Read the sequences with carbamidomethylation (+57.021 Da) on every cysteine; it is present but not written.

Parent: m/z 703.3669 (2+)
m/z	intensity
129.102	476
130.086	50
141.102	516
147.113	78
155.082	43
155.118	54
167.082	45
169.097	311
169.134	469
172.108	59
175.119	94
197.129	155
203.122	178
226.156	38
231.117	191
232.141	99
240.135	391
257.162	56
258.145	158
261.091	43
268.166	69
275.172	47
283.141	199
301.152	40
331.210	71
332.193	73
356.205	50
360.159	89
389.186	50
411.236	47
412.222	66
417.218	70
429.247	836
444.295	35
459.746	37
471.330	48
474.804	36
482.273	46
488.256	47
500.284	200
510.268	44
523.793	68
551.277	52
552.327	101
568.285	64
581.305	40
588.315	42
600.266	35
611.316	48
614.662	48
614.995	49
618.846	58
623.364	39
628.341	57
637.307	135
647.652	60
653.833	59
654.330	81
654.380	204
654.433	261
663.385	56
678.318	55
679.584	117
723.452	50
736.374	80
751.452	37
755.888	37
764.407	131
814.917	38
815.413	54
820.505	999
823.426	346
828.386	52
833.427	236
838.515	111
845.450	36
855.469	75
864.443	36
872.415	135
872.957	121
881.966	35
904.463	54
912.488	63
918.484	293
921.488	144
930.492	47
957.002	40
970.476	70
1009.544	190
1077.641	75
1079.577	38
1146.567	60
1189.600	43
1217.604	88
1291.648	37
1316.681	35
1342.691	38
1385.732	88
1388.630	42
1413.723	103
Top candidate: VMEKPS(+79.97)PLLVGR
Assignment confidence: 0.99
Modified residues: phosphorylation on S6
Molecular formula: C59H105N16O19PS
Calculated mass: 1404.7200 Da
Error: -0.6 ppm
Explained intensity: 27%
Bonds covered: 9 of 11
Order not shown by the fragments: P5-S6, P7-L8
Peak labels: 175.119 y1, 203.122 a2, 231.117 b2, 232.141 y2, 331.210 y3, 360.159 b3, 389.186 int. MEK, 444.295 y4, 459.746 y8^2, 474.804 y9-H3PO4^2, 488.256 b4, 523.793 y9^2, 568.285 b5-NH3, 588.315 y10^2, 653.833 y11^2, 654.330 b6-H3PO4, 654.380 precursor-H3PO4^2, 654.433 y6, 723.452 y7-H3PO4, 820.505 y8-H3PO4, 918.484 y8, 1077.641 y10-H3PO4

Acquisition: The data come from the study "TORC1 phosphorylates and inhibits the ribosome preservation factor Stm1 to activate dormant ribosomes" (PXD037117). Organisms in this study: Saccharomyces cerevisiae and Homo sapiens. Sample conditions: extract: phosphopeptides (Fe(III)-IMAC enrichment). Acquired on Orbitrap Fusion Lumos.